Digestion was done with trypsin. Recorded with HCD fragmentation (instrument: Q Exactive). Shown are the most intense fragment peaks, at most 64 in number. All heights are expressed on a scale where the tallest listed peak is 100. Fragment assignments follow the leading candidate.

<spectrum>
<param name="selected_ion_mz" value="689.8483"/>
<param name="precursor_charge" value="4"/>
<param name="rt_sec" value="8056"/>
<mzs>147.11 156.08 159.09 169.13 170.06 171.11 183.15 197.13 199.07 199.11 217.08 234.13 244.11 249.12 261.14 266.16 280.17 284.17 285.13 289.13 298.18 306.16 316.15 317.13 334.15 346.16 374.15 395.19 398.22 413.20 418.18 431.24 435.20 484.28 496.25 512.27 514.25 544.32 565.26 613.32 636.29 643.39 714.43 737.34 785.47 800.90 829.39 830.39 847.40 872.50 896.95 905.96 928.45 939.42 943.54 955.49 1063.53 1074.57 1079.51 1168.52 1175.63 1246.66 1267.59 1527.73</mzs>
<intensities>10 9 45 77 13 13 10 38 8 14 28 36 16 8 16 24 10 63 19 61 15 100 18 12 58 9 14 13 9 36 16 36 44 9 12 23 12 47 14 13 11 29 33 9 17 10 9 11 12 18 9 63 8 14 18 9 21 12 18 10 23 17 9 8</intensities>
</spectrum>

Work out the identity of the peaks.
y1 +K at 147.11, y2 +H at 284.17, y3 +F at 431.24, y4 +L at 544.32, y5 +V at 643.39, y6 +A at 714.43, y7 +A at 785.47, y8 +S at 872.50, y9 +A at 943.54, y10 +M at 1074.57, y11 +T at 1175.63, y12 +A at 1246.66, y15^2 +C(cam)GH at 800.90, y17^2 +PL at 905.96, y18^2 +V at 955.49, y20^2 +SE at 1063.53, b2 +WF at 334.15, b3 +T at 435.20, b7 at 847.40, y2-18 at 266.16, y17-18^2 at 896.95, b4-18 at 514.25, b5-18 at 613.32, b7-18 at 829.39, b8-18 at 928.45, a2 at 306.16, internal PV-28 at 169.13, internal AV at 171.11, internal PV at 197.13, internal SE-18 at 199.07, internal TP at 199.11, internal SE at 217.08, internal FT at 249.12, internal TPV-18 at 280.17, internal FH at 285.13, internal TPV at 298.18, internal VSE at 316.15, internal LFH at 398.22, internal PVSE at 413.20, internal PVSEV at 512.27, internal PLC(cam)GH at 565.26, internal PLC(cam)GHA at 636.29, Imm-W at 159.09

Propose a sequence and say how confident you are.
WFTPVSEVPLC(cam)GHATMASAAVLFHK [near certain]

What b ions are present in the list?
b2, b3 and b7.

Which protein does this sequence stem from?
Phenazine biosynthesis-like domain-containing protein (Pbld, Q68G31), residues 69 to 93 (shared; other genes: 1).